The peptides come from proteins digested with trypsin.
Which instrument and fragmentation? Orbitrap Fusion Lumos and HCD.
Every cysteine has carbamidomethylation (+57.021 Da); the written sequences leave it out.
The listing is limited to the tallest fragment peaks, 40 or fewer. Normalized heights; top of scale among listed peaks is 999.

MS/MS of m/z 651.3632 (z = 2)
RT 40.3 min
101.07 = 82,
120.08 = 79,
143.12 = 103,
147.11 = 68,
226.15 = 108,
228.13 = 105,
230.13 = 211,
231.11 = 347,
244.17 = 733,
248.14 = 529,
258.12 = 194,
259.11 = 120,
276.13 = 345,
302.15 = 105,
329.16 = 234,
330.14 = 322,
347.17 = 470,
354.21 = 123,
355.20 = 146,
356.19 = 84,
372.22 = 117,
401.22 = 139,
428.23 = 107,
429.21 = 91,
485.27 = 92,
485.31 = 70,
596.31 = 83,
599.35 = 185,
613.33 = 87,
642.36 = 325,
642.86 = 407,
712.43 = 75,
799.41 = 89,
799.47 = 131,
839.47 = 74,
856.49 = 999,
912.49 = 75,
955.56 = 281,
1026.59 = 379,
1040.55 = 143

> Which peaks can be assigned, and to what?
- 856.49: y8
- 244.17: y2
- 248.14: a2
- 347.17: b3
- 642.86: precursor-H2O^2+ 13C
- 1026.59: y10
- 276.13: b2
- 642.36: precursor-H2O^2+
- 330.14: b3-NH3
- 955.56: y9
- 329.16: b3-H2O
- 258.12: b2-H2O
- 599.35: y5
- 355.20: y3-NH3
- 1040.55: b10-H2O
- 799.47: y7
- 354.21: y3-H2O
- 259.11: b2-NH3
- 372.22: y3
- 226.15: y2-H2O
- 428.23: b4-H2O
- 228.13: internal-IN
- 429.21: b4-NH3
- 799.41: b8-H2O
- 356.19: internal-NLQ
- 101.07: a1
- 120.08: imm F
- 912.49: b9-H2O
- 712.43: y6
- 839.47: y8-NH3
- 485.31: y4
- 147.11: y1

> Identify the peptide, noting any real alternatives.
1. QFAVGSINLQPK - 99%

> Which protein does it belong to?
Outer membrane protein beta-barrel domain-containing protein (CTI16_10385, A0AAJ3V8Z7), residues 20 to 31; it is shared, with other genes numbering 8.